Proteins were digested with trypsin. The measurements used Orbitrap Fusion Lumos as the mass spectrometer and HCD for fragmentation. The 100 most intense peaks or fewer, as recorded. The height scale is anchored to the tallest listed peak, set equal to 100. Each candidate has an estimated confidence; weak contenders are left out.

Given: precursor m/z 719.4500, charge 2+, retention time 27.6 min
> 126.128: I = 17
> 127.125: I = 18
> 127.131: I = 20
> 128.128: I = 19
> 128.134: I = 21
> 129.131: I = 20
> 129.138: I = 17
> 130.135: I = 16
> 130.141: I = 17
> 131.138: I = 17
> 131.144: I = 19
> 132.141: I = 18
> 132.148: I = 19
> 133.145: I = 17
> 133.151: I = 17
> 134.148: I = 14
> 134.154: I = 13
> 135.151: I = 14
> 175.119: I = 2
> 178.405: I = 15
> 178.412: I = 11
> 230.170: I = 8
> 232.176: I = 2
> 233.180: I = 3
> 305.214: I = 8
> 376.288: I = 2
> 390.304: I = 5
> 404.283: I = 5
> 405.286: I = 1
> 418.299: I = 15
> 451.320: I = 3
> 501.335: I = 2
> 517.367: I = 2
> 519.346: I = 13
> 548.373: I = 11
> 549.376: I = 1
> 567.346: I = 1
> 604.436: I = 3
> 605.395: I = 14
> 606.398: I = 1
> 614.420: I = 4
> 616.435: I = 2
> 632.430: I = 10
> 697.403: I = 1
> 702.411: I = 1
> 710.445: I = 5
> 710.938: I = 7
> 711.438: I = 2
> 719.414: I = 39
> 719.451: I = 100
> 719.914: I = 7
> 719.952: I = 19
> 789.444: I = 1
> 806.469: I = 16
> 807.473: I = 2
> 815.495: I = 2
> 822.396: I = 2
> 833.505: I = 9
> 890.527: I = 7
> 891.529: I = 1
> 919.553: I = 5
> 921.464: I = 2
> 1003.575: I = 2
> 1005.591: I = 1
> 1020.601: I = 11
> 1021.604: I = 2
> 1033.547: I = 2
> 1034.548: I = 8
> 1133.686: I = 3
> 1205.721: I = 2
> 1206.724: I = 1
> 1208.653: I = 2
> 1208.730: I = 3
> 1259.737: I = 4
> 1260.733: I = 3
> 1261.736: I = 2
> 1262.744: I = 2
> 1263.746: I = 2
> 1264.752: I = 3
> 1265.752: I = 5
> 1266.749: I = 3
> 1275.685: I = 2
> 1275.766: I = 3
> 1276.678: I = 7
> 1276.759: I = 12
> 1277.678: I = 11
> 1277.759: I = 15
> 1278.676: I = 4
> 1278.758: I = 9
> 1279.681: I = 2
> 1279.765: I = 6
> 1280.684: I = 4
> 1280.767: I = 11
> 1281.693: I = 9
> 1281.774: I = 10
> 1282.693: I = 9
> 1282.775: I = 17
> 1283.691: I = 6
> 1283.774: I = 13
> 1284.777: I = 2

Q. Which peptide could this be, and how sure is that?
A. [+304.2071]-LTISNGPK[+304.2071]
Estimated confidence: very strong, 99%

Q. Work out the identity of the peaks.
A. y1+ 451.320, y2+ 548.373, y3+ 605.395, y5+ 806.469, y6+ 919.553, y7+ 1020.601, b1+ 418.299, b2+ 519.346, b3+ 632.430, b5+ 833.505, b6+ 890.527, y4-NH3+ 702.411, y5-NH3+ 789.444, y7-NH3+ 1003.575, b2-H2O+ 501.335, b3-H2O+ 614.420, b5-H2O+ 815.495, a1+ 390.304, a3+ 604.436, p-H2O++ 710.445, p-NH3++ 710.938, p++ 719.451, intact tag 305.214, reporter ion 126.128, reporter ion 127.125, reporter ion 127.131, reporter ion 128.128, reporter ion 128.134, reporter ion 129.131, reporter ion 129.138, reporter ion 130.135, reporter ion 130.141, reporter ion 131.138, reporter ion 131.144, reporter ion 132.141, reporter ion 132.148, reporter ion 133.145, reporter ion 133.151, reporter ion 134.148, reporter ion 134.154, reporter ion 135.151, y2+ isotope 549.376, y3+ isotope 606.398, p-NH3++ isotope 711.438, p++ isotope 719.952, y5+ isotope 807.473, b6+ isotope 891.529, y7+ isotope 1021.604

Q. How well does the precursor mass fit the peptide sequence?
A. The calculated value is m/z 719.4497, and the resulting error is +0.4 ppm.